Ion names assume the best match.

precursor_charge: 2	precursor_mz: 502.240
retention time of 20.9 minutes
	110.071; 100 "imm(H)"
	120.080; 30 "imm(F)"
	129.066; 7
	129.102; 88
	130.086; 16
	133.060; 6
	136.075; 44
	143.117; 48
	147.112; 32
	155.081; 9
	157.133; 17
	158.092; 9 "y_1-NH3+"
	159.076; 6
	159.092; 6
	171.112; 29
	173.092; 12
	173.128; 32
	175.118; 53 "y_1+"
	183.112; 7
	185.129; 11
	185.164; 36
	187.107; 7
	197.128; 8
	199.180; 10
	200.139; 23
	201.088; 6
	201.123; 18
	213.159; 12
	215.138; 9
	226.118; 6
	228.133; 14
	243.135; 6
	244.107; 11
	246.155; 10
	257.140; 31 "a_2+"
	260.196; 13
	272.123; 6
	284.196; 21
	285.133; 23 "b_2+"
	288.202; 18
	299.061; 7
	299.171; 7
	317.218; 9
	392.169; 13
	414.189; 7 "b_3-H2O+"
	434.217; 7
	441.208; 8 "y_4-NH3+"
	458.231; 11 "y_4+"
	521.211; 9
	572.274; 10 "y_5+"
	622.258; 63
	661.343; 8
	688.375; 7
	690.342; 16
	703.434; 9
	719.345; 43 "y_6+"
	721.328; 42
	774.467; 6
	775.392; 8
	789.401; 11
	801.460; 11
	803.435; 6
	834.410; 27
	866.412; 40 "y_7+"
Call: HFFNPADR
P(correct): 0.99
Mods: none
Theoretical neutral mass: 1002.4672 Da
Intensity explained: 29%
Measured neutral mass: 1002.465 Da
Specificity: one end was not made by the enzyme
Order taken from the database: P5-D7

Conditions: Ex vivo fecal microbiota cultured with drugs; proteins trypsin-digested; label-free nanoLC-MS/MS on C18 tip column, 1 h gradient, Orbitrap Exploris 480, DDA top-15 HCD. Sample details: organism: human gut metagenome; material: feces (ex vivo cultured gut microbiota). The proteins underwent trypsin digestion. The peptide ions were fragmented by HCD; the mass spectrometer was Orbitrap Exploris 480.